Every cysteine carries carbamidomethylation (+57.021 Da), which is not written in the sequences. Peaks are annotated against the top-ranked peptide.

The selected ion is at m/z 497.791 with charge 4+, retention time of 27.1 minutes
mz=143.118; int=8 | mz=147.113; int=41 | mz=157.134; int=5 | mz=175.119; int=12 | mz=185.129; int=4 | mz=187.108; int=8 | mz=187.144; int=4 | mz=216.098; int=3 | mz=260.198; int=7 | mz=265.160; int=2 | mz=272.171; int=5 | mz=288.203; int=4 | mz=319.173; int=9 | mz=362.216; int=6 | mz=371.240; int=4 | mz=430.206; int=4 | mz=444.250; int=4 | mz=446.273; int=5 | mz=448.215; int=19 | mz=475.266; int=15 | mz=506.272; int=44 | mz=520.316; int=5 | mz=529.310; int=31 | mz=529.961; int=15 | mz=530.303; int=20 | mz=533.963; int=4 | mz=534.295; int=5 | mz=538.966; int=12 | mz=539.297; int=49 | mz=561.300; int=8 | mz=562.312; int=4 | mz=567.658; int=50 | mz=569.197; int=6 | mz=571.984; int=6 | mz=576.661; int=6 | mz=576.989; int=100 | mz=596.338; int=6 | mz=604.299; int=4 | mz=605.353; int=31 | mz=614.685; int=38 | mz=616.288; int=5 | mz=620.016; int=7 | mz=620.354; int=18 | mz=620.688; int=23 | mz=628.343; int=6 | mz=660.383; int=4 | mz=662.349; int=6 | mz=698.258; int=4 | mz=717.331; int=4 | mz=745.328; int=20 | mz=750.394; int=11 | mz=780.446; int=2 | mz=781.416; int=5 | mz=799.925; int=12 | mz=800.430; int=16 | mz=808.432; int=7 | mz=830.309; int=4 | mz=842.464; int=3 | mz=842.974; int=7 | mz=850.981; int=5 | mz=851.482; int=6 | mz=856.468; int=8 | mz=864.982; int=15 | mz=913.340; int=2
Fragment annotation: 147.113 -> y_1 +K | 260.198 -> y_2 +L | 187.144 -> y_3²⁺ +L | 520.316 -> y_9²⁺ | 185.129 -> b_2 +LA | 362.216 -> b_6²⁺ | 475.266 -> b_8²⁺ +PE | 444.250 -> b_11³⁺ +PQR | 506.272 -> b_13³⁺ +GE | 808.432 -> b_14²⁺ +V | 539.297 -> b_14³⁺ | 864.982 -> b_15²⁺ +L | 576.989 -> b_15³⁺ | 614.685 -> b_16³⁺ +L | 750.394 -> b_13-NH3²⁺ | 799.925 -> b_14-NH3²⁺ | 856.468 -> b_15-NH3²⁺ | 157.134 -> a_2 | 800.430 -> b_14-NH3²⁺ 13C
Peptide matches:
1. LAERPRPEPQRGEVLLK | low, 50%
2. LAERPRPEPQRGEVLIK | low, 50%
The sequence fits with Ile and with Leu.

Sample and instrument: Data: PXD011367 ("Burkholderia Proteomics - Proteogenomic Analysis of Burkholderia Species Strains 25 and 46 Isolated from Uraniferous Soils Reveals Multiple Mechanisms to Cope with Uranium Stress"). The biological source of the sample is Burkholderia sp. H5.7(2011). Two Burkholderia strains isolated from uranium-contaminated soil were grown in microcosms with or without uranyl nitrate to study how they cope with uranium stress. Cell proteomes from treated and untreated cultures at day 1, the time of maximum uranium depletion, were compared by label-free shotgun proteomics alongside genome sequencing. Conditions of this sample: strain: SRS-46; genome: SAMN08567954; material: cells; treatment: untreated (no uranium); dose: 0 µM uranium; time: 1 day; medium: 4 M medium with 0.04% yeast extract. The peptides come from proteins digested with trypsin. Acquisition was done on Q Exactive.